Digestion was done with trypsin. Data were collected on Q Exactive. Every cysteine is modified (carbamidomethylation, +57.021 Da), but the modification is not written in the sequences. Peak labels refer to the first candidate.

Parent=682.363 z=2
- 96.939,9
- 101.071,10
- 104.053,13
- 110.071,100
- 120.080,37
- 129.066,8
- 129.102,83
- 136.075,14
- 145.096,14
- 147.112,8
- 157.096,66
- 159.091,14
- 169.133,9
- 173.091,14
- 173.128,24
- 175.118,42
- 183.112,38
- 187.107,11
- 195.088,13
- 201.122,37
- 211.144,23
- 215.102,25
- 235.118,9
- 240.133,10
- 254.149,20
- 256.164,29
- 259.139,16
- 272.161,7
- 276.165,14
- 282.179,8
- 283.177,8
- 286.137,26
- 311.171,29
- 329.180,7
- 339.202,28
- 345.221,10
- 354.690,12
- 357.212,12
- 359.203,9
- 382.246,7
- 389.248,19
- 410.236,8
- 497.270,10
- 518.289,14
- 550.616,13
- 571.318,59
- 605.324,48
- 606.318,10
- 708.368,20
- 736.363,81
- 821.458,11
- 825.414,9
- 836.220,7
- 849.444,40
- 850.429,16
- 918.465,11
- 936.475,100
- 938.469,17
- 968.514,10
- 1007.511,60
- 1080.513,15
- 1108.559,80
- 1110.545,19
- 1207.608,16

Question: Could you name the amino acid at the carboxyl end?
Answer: It is arginine (R).

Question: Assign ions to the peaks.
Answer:
imm(M) 104.053
a2+ 129.102
internal-TA-CO 145.096
b2+ 157.096
internal-TA 173.091
internal-VT-CO 173.128
y1+ 175.118
internal-VT-H2O 183.112
internal-VT 201.122
internal-VTA-H2O 254.149
b3+ 256.164
y2-NH3+ 259.139
internal-VTA 272.161
y2+ 276.165
b4-H2O+ 339.202
b4+ 357.212
y3+ 389.248
b5-H2O+ 410.236
b6-H2O+ 497.270
y4+ 518.289
y5+ 605.324
y6+ 736.363
y7+ 849.444
y8-H2O+ 918.465
y8+ 936.475
y9+ 1007.511
y10+ 1108.559

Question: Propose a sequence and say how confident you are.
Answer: GVVTASLMSEITR
How sure: almost certain
Alternatives: none close